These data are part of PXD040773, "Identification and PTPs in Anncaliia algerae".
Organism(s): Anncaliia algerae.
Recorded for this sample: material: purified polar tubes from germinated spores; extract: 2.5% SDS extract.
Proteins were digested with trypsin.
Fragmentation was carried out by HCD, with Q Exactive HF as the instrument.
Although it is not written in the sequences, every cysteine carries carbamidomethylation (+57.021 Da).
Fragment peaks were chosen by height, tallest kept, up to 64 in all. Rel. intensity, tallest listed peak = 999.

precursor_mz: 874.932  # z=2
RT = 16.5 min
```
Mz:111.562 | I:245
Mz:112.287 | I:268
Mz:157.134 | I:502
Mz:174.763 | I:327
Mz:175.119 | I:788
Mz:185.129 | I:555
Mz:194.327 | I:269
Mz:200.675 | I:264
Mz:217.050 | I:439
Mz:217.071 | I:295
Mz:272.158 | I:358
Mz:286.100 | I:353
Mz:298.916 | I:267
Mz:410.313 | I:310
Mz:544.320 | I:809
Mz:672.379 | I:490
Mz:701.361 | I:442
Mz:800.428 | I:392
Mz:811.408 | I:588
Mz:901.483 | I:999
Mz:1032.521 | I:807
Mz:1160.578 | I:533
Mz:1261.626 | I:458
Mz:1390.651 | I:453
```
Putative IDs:
1. ALSSETQMTQQGQAIR (99%)
Mods: none | Elemental formula: C70H121N23O27S | Cleavages seen: 10 of 15 | Protein's organism: Anncaliia algerae | Measured neutral mass: 1747.849 Da | Order not fixed by the main ion series: A1-L2, S4-E5, G12-I15
Fragment assignments: 901.483 y8+; 544.320 y5+; 1032.521 y9+; 175.119 y1+; 185.129 b2+; 1160.578 y10+; 157.134 a2+; 672.379 y6+; 1261.626 y11+; 800.428 y7+; 272.158 b3+